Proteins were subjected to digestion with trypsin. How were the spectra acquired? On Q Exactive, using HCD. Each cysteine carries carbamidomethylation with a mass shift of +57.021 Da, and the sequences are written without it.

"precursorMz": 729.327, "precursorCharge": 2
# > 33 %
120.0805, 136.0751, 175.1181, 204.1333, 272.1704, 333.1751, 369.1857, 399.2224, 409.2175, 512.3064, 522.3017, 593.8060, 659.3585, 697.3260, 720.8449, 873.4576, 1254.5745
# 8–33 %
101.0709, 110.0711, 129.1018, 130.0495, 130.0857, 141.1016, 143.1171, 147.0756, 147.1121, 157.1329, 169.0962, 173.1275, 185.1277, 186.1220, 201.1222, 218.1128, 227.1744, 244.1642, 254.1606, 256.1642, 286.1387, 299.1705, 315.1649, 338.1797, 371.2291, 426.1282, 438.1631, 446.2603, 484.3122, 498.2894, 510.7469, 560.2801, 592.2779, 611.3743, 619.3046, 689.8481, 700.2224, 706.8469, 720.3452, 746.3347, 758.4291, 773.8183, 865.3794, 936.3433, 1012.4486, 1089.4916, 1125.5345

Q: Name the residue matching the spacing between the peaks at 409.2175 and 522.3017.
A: Peak-to-peak difference 113.0842; matches leucine or isoleucine (L/I), residue mass 113.0841.

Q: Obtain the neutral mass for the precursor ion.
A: The m/z less the proton mass (1.00728), all multiplied by 2, is 1456.639 Da.

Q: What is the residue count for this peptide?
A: Peptide length = 11 residues.

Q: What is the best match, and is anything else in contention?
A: (pyro)-QYYM(ox)DVHIAYR, 0.99

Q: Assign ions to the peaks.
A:
101.0709	Q immonium
110.0711	H immonium
136.0751	Y immonium
175.1181	y1
338.1797	y2
409.2175	y3
426.1282	YM(ox)D internal
438.1631	b3
510.7469	y8++
522.3017	y4
560.2801	y9-CH4SO++
592.2779	y9++
659.3585	y5
697.3260	p-CH4SO++
700.2224	b5
758.4291	y6
873.4576	y7
936.3433	b7

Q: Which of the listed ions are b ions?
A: b3, b5 and b7.